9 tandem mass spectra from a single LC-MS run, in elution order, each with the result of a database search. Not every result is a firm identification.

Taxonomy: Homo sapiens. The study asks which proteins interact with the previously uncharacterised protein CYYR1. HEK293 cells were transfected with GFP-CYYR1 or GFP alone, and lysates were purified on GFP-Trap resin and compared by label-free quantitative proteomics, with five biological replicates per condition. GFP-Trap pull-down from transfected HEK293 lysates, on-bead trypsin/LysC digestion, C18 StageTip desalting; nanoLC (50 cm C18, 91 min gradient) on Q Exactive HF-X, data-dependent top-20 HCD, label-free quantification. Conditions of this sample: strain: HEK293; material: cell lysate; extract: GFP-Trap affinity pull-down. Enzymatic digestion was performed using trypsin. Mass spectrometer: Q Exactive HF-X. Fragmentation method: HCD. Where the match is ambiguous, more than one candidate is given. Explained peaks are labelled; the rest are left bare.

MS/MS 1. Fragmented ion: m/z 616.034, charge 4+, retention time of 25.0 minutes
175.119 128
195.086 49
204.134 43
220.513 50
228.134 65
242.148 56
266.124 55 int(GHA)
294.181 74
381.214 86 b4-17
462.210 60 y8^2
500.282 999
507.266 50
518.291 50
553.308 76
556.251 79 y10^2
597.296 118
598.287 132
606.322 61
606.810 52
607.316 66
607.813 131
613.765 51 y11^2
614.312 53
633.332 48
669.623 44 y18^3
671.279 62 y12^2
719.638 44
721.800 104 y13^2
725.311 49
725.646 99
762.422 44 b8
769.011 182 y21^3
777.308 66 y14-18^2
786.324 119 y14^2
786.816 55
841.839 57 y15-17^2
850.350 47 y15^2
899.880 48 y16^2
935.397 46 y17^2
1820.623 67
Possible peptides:
* GVLQGHAVQETDDTSHQEAACHK 0.99
Modified residues: none | Formula: C100H157N33O38S | Matched intensity: 31% | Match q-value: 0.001 | Protein: Alpha-1-antiproteinase (SERPINA1, P34955) | Taxon: Bos taurus

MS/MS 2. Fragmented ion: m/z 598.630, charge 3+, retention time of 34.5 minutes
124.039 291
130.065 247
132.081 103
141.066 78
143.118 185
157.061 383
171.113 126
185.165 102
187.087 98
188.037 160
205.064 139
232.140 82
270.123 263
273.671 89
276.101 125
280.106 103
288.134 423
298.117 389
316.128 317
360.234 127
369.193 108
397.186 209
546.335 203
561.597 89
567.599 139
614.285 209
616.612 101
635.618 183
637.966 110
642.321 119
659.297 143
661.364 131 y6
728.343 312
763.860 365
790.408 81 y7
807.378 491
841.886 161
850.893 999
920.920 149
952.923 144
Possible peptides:
* KHSDYAAVMEALQAMK selected as M+1 0.60

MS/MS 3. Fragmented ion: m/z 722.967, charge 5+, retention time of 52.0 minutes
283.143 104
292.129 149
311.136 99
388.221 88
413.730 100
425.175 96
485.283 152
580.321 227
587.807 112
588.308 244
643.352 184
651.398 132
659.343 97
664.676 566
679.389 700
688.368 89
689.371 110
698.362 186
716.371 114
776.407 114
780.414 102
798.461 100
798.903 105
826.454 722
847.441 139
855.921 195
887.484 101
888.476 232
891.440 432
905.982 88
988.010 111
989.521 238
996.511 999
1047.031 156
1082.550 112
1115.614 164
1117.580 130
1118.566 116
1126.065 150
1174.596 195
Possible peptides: not identified

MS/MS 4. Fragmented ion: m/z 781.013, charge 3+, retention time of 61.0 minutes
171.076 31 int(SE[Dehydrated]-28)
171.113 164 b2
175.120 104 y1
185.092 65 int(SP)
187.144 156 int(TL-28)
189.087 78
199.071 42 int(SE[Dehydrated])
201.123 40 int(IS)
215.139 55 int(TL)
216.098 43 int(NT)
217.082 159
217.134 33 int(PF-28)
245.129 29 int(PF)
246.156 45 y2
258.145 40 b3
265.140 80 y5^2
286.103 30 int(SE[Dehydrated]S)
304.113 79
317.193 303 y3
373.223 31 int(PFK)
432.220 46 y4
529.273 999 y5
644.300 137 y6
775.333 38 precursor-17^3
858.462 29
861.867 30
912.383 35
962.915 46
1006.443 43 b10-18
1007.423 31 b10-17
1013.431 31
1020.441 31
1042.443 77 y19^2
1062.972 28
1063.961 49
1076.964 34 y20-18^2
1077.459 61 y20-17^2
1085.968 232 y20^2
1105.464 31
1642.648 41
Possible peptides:
* GISCM[Oxidation]NTTLSE[Dehydrated]SPFKCDPDAAR 0.10
* GISCM[Oxidation]NT[Dehydrated]TLSESPFKCDPDAAR 0.10
* GISCM[Oxidation]NTT[Dehydrated]LSESPFKCDPDAAR 0.10
* GISCM[Oxidation]NTTLSES[Dehydrated]PFKCDPDAAR 0.05
The peaks do not settle the modification site.

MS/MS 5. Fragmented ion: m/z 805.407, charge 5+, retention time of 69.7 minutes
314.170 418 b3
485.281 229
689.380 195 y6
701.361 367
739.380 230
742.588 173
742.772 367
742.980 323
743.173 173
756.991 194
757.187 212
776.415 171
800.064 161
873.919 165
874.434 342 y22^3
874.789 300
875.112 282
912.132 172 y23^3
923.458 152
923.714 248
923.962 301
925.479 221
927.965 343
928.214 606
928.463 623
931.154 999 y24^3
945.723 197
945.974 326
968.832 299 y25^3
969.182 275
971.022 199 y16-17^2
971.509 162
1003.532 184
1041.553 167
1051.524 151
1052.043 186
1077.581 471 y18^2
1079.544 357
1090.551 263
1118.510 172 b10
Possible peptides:
* LEAPFTQDDTLGLENSHPVWTQKENQQLIKEVDAK selected as M+1 0.45
* LEAPFTQDDTLGLEN[Deamidated]SHPVWTQKENQQLIKEVDAK 0.10
Deamidation and a 13C precursor both add about 1 Da.

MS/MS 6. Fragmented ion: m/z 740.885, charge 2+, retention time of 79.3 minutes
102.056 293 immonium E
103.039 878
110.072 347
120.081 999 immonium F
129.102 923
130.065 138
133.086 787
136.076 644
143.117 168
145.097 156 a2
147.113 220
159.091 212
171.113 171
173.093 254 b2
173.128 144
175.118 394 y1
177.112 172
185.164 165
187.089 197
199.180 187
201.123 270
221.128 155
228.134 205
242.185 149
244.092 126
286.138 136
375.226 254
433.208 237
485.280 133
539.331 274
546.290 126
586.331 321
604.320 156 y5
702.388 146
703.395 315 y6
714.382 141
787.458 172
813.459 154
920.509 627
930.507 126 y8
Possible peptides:
* TATFENIVCVLNR selected as M+1 0.60

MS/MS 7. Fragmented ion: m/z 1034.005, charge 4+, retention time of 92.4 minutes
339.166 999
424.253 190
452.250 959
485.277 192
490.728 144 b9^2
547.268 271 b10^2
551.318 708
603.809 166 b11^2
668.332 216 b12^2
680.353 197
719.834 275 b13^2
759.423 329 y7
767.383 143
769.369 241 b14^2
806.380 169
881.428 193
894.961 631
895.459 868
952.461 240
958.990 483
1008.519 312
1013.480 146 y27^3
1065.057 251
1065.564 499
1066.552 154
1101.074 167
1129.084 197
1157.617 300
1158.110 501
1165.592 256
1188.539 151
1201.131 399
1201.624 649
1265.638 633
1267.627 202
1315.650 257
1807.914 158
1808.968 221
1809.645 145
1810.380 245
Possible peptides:
* AAATDHRQELIECVAN[Deamidated]SDEQLGEMFLEEKIPSISDLK selected as M+2 0.30
* AAATDHRQELIECVANSDEQLGEMFLEEKIPSISDLK selected as M+3 0.20
* AAATDHRQELIECVANSDEQ[Deamidated]LGEMFLEEKIPSISDLK selected as M+2 0.05
Deamidation and a 13C precursor both add about 1 Da.

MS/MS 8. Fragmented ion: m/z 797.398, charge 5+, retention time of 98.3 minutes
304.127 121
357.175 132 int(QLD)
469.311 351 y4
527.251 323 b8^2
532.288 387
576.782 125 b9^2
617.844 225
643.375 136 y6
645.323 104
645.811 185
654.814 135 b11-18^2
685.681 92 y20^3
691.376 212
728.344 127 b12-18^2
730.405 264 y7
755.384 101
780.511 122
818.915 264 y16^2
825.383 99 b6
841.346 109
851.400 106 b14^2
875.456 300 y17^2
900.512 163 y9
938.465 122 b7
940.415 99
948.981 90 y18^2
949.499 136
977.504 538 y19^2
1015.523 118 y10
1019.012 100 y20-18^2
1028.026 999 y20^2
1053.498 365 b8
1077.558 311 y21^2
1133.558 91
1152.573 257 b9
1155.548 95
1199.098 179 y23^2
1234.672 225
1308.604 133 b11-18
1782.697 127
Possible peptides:
* LVEW[Dioxidation]HQLDVSSFLDQVTGFLGEHGQLDGLSSSPPKK 0.35

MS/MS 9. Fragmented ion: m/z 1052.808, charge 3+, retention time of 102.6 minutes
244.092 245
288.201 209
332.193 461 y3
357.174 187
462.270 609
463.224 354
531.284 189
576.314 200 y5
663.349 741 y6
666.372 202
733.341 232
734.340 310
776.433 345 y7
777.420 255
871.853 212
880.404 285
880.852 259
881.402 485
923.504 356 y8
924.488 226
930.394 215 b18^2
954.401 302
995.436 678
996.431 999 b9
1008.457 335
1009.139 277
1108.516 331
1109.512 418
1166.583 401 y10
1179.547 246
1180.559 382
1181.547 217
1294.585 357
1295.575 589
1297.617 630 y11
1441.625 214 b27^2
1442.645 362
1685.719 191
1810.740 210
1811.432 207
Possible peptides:
* AQ[Deamidated]VCQQAEHSFAGMPCGIMDQFISLMGQK 0.35
* AQVCQ[Deamidated]QAEHSFAGMPCGIMDQFISLMGQK 0.20
* AQVCQQ[Deamidated]AEHSFAGMPCGIMDQFISLMGQK 0.15
* AQVCQQAEHSFAGMPCGIMDQFISLMGQK selected as M+1 0.05